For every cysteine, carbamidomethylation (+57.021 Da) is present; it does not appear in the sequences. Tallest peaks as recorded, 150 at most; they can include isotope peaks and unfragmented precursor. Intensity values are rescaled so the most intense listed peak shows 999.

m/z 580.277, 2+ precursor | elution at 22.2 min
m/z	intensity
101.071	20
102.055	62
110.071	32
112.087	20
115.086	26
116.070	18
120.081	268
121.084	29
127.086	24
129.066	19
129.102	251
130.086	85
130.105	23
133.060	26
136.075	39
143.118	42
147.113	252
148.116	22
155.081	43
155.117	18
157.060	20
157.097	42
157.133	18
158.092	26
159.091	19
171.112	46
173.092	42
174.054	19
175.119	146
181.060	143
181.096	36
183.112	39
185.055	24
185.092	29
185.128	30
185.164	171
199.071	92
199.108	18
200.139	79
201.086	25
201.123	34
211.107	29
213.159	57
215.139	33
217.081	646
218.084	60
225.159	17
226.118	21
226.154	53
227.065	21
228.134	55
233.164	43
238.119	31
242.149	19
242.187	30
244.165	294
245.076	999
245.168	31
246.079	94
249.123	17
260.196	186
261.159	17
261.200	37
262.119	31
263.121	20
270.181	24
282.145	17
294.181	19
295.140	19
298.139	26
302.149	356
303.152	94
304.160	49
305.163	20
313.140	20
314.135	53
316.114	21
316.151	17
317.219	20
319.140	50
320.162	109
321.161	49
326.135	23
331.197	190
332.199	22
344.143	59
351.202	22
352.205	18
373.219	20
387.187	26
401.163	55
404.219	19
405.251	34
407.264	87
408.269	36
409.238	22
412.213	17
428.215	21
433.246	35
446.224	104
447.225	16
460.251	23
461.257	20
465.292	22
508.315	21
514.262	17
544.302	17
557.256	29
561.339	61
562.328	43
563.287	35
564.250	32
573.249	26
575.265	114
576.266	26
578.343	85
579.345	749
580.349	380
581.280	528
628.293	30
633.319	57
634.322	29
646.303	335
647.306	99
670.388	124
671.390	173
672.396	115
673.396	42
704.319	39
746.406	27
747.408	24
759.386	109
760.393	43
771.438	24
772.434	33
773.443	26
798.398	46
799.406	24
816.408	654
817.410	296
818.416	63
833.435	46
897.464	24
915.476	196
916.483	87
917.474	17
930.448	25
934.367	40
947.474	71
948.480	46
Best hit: DEVGLAEDSPK 99%
PTMs: none
Formula: C48H78N12O21
Backbone bonds with an ion: 9 of 10
Source protein: E3 ubiquitin-protein ligase RNF213 (RNF213, Q63HN8)
Protein positions: 2844-2854
Order not fixed by the main ion series: D1-E2
Fragment matches: Imm-E at 102.055 | y1-H2O at 129.102 | y1-NH3 at 130.086 | y1-H2O isotope at 130.105 | internal GL-CO at 143.118 | y1 at 147.113 | y1 isotope at 148.116 | internal VG at 157.097 | internal LA-CO at 157.133 | internal GL at 171.112 | internal AE-CO at 173.092 | internal SP at 185.092 | internal LA at 185.128 | internal AE at 201.086 | a2 at 217.081 | a2 isotope at 218.084 | y2-H2O at 226.154 | b2-H2O at 227.065 | internal GLA at 242.149 | y2 at 244.165 | b2 at 245.076 | y2 isotope at 245.168 | b2 isotope at 246.079 | internal VGL at 270.181 | internal AED at 316.114 | a3 at 316.151 | b3-H2O at 326.135 | y3 at 331.197 | y3 isotope at 332.199 | b3 at 344.143 | b4 at 401.163 | y4-H2O at 428.215 | y4 at 446.224 | y4 isotope at 447.225 | y5-H2O at 557.256 | y5 at 575.265 | y5 isotope at 576.266 | y6-H2O at 628.293 | y6 at 646.303 | y6 isotope at 647.306 | y7 at 759.386 | y7 isotope at 760.393 | y8-H2O at 798.398 | y8-H2O isotope at 799.406 | y8 at 816.408 | y8 isotope at 817.410 | y8 2nd isotope at 818.416 | y9-H2O at 897.464 | y9 at 915.476 | y9 isotope at 916.483

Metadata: The specimen is from Homo sapiens. Experimental condition: run type: fraction series; strain: HCCLM3; material: cells; health: hepatocellular carcinoma; method: Q Exactive, data-dependent LC-MS/MS. The peptide ions were fragmented by HCD.